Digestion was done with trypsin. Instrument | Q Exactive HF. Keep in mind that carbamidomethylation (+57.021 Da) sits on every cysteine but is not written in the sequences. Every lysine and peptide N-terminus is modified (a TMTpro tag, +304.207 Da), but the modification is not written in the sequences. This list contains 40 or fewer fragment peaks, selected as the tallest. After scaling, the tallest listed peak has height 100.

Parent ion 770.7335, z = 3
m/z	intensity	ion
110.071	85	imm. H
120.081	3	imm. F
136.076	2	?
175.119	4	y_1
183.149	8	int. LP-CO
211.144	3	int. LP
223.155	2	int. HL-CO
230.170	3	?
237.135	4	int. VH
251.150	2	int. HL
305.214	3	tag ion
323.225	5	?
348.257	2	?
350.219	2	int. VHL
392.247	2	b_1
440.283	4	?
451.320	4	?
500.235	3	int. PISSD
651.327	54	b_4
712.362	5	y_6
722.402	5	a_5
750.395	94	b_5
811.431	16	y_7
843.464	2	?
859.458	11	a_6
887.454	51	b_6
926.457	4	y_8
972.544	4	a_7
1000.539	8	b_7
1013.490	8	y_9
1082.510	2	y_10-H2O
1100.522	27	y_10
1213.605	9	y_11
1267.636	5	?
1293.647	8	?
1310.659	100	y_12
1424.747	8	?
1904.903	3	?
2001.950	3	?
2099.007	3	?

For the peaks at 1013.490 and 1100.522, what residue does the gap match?
Observed 87.032, residue mass 87.032, matched to serine (S).

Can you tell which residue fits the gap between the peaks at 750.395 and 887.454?
The gap is 137.059, which matches histidine (H), residue mass 137.059.

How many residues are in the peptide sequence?
The peptide is 19 residues long.

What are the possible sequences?
SSGDVHLPISSDVSTFTTR (99%)

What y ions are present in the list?
y1, y6, y7, y8, y9, y10, y11 and y12.

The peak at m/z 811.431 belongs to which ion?
The signal at m/z 811.431 is annotated y_7: the last 7 residues (VSTFTTR), charge 1+.

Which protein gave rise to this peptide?
Phosphatidylinositol-binding clathrin assembly protein (Picalm, O55012), residues 436 to 454.

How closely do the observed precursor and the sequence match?
Expected m/z 770.7347; deviation -1.6 ppm.